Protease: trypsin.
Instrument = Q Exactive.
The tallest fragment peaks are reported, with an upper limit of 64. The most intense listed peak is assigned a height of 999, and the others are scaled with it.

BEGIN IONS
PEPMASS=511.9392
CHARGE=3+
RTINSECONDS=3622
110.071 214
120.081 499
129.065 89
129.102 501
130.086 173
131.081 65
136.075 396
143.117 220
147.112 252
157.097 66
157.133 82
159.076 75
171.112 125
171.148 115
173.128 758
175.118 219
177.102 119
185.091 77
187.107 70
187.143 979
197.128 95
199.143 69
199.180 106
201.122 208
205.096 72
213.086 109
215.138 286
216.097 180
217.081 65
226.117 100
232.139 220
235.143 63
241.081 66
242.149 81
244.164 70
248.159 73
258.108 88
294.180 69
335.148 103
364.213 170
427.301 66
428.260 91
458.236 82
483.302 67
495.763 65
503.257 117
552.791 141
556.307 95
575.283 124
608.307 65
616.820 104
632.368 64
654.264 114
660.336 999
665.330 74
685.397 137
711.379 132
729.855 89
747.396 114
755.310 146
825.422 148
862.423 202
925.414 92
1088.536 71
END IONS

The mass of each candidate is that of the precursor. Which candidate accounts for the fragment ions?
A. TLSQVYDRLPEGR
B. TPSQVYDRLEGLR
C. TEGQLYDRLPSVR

Answer: A
How many b and y ions does each candidate match? 9 for A, 2 for B and 1 for C.

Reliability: near certain, 99%
Peak annotations:
136.08,imm. Y
175.12,y1
187.14,a2
197.13,b2-H2O
215.14,b2
232.14,y2
364.21,y6^2
458.24,y4
503.26,y8^2
552.79,y9^2
608.31,y10-NH3^2
616.82,y10^2
660.34,y11^2
825.42,y7-NH3